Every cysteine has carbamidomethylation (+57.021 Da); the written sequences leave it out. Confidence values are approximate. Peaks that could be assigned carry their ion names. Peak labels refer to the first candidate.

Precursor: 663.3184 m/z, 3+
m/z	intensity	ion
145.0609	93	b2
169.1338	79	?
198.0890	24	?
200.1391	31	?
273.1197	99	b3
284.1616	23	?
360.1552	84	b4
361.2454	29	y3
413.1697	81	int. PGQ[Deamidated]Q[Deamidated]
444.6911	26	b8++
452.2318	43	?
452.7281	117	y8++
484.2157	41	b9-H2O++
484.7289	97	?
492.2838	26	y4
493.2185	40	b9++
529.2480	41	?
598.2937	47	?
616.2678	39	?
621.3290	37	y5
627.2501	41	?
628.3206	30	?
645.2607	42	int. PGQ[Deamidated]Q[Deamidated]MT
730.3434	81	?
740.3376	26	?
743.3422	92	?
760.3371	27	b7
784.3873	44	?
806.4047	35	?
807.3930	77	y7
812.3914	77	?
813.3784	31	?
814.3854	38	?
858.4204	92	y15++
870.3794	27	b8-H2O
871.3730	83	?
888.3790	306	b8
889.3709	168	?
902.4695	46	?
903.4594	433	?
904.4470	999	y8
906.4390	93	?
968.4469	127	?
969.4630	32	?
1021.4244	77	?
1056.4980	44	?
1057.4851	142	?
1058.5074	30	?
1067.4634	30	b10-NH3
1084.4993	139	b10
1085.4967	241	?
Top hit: SGQSEDRQPVPGQ[Deamidated]Q[Deamidated]MTLK [0.95]
Modified residues: deamidation on Q13 and deamidation on Q14 | Explained intensity: 50% | Bond coverage: 11 of 17 | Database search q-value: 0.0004 | Protein's organism: Homo sapiens | Residues whose order the peaks leave open: S1-G2, E5-R7, G12-Q13, T16-K18

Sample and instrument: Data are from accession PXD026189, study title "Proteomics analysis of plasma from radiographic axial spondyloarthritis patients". This sample is of Homo sapiens origin. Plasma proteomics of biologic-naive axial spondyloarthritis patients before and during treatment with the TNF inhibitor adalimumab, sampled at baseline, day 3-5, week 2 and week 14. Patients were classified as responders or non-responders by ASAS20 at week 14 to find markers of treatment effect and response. Digestion protease: trypsin. MS instrument: Q Exactive HF.